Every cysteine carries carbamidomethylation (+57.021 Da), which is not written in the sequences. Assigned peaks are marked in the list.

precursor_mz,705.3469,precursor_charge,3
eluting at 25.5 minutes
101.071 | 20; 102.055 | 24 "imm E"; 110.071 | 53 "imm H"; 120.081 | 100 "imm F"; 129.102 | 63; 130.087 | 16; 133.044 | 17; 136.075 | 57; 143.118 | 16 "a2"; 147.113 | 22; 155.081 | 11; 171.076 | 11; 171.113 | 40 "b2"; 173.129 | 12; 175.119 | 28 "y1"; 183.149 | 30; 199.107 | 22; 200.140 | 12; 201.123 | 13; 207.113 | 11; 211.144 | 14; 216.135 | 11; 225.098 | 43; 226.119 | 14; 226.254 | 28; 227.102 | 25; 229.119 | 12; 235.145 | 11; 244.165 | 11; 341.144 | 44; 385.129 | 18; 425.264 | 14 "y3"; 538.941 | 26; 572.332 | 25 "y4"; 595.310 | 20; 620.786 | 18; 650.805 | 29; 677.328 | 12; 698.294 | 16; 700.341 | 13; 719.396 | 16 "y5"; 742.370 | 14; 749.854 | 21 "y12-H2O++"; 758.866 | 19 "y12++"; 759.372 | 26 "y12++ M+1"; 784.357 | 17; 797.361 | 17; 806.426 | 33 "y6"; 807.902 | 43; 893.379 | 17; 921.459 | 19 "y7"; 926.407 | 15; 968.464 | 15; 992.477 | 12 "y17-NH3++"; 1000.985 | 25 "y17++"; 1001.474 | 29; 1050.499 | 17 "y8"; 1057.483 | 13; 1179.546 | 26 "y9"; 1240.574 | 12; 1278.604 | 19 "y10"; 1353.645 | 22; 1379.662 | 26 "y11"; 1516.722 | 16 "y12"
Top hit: LGANEIHTVEEDSFFHLR
Confidence in the match: confident
Mods: none
Chemical formula: C94H140N26O30
Calculated mass: 2113.0229 Da
Backbone bonds with an ion: 13 of 17
Order not shown by the fragments: A3-I6, H16-L17

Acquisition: Proteolytic enzyme: trypsin. Acquired on Orbitrap Exploris 480.